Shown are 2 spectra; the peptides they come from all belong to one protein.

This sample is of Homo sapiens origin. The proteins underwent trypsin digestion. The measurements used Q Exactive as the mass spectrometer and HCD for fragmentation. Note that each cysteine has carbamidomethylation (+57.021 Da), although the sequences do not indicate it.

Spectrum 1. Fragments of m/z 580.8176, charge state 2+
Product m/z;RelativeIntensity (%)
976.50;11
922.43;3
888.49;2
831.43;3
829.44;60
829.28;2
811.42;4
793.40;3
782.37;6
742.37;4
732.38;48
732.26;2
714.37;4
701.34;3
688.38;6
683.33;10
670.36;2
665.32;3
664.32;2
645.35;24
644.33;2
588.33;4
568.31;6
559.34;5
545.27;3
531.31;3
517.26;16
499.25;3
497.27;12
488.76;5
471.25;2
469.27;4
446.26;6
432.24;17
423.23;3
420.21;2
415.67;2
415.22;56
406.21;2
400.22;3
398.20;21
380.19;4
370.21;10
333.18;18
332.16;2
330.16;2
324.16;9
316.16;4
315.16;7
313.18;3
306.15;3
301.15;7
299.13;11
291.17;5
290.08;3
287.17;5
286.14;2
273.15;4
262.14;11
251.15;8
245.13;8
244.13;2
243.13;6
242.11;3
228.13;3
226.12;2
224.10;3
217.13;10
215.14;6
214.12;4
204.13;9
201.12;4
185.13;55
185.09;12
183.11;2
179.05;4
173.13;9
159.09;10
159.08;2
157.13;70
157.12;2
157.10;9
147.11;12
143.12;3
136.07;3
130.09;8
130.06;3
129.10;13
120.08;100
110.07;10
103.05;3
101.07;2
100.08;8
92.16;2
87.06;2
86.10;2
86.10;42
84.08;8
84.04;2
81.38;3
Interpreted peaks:
147.11: y1
262.14: y2
333.18: y3
432.24: y4
531.31: y5
588.33: y6
645.35: y7
732.38: y8
829.44: y9
415.22: y9^2+
976.50: y10
488.76: y10^2+
185.13: b2
129.10: y1-H2O
130.09: y1-NH3
244.13: y2-H2O
315.16: y3-H2O
157.13: a2
157.10: internal GV
185.09: internal PS
214.12: internal GGV
217.13: internal FP-CO
224.10: internal PSG-H2O
242.11: internal PSG
245.13: internal FP
286.14: internal VAD
299.13: internal PSGG
301.15: internal SGGV
313.18: internal GGVV
332.16: internal FPS
398.20: internal PSGGV
497.27: internal PSGGVV
84.08: imm. K-NH3
86.10: imm. L/I
120.08: imm. F
Suggested sequence: AIFPSGGVVADK [99%]

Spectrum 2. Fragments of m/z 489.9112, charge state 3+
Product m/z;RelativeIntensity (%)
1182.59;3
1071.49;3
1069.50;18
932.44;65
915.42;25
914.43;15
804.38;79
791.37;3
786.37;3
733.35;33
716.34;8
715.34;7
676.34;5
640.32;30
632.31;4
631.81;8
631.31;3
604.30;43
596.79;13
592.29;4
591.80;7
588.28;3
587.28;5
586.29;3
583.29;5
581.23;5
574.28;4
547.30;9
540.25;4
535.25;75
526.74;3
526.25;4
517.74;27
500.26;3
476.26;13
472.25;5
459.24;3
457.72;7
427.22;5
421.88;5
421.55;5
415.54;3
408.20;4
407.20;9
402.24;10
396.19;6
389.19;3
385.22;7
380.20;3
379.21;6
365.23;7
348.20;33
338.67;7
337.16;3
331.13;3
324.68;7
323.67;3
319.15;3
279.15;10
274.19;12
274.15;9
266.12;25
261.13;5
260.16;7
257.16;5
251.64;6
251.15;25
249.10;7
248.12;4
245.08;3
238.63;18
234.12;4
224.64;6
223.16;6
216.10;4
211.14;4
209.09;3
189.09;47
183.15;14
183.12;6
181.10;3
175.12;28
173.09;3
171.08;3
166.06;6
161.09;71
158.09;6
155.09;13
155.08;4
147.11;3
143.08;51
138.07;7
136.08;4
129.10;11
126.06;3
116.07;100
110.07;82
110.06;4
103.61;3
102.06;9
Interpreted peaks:
175.12: y1
274.19: y2
402.24: y3
604.30: y5
733.35: y6
804.38: y7
932.44: y8
1069.50: y9
535.25: y9^2+
1182.59: y10
591.80: y10^2+
640.32: y11^2+
427.22: y11^3+
189.09: b2
158.09: y1-NH3
257.16: y2-NH3
385.22: y3-NH3
472.25: y4-NH3
586.29: y5-H2O
715.34: y6-H2O
786.37: y7-H2O
914.43: y8-H2O
915.42: y8-NH3
457.72: y8-H2O^2+
526.25: y9-H2O^2+
526.74: y9-NH3^2+
583.29: y10-NH3^2+
631.31: y11-H2O^2+
631.81: y11-NH3^2+
171.08: b2-H2O
323.67: b6-H2O^2+
161.09: a2
183.15: internal PL-CO
211.14: internal PL
216.10: internal SQ
223.16: internal LH-CO
245.08: internal ED
251.15: internal LH
266.12: internal HQ
331.13: internal DSQ
337.16: internal HQA
348.20: internal PLH
379.21: internal LHQ
476.26: internal PLHQ
547.30: internal PLHQA
676.34: internal PLHQAE
102.06: imm. E
110.07: imm. H
Suggested sequence: STPLHQAEDSQVR [99%]

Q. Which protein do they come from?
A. Alpha-2-macroglobulin-like protein 1 (A2ML1, A8K2U0).

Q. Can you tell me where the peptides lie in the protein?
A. AIFPSGGVVADK (538-549), STPLHQAEDSQVR (718-730).

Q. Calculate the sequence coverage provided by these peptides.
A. In residues: 25 of 1454, or 2%.